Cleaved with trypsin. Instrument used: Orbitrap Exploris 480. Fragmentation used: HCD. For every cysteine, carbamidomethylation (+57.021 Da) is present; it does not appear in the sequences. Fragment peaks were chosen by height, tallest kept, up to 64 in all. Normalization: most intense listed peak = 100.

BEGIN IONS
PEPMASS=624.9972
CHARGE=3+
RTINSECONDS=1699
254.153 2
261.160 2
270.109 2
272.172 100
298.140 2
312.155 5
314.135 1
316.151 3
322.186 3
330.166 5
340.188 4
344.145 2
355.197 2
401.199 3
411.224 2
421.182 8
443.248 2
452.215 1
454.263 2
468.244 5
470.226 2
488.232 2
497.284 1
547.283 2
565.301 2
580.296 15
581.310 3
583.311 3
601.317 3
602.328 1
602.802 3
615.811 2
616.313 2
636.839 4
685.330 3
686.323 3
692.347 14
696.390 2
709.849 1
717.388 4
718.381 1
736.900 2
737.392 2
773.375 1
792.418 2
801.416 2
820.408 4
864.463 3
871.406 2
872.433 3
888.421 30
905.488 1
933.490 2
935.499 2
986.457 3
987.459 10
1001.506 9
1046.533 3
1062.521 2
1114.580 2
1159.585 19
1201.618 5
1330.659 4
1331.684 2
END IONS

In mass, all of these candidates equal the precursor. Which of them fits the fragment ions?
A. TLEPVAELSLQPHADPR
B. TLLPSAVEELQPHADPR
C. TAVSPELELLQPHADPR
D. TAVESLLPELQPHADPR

Option D.

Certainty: very high, 99%
Marked peaks:
- b3-H2O, 254.153
- y2, 272.172
- internal VES-H2O, 298.140
- internal ESL-H2O, 312.155
- internal VES, 316.151
- internal ESL, 330.166
- internal LPE, 340.188
- b4, 401.199
- internal PHAD, 421.182
- internal ESLL, 443.248
- internal PELQ, 468.244
- b5-H2O, 470.226
- b5, 488.232
- internal PELQP, 565.301
- y10++, 580.296
- b6-H2O, 583.311
- b6, 601.317
- y11++, 636.839
- y6, 692.347
- b7-H2O, 696.390
- y13++, 736.900
- b15-H2O++, 792.418
- b15++, 801.416
- y7, 820.408
- y8, 933.490
- y9, 1062.521
- y10, 1159.585